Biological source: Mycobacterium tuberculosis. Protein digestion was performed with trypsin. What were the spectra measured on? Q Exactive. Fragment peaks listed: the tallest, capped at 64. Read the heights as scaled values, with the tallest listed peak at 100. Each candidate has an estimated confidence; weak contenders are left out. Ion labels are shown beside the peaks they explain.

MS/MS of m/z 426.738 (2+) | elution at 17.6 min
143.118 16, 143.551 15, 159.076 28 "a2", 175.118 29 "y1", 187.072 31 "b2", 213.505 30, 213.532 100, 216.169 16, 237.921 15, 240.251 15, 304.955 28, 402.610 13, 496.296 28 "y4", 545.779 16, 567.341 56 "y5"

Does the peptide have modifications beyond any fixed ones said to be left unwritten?
No modifications to list.

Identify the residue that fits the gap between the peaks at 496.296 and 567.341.
The step is 71.045; alanine (A) has residue mass 71.037 and matches it.

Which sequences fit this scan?
1. DAVAAIHR (99%)

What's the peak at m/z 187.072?
The peak at m/z 187.072 comes from b2, that is, the first 2 residues (DA), charge 1+.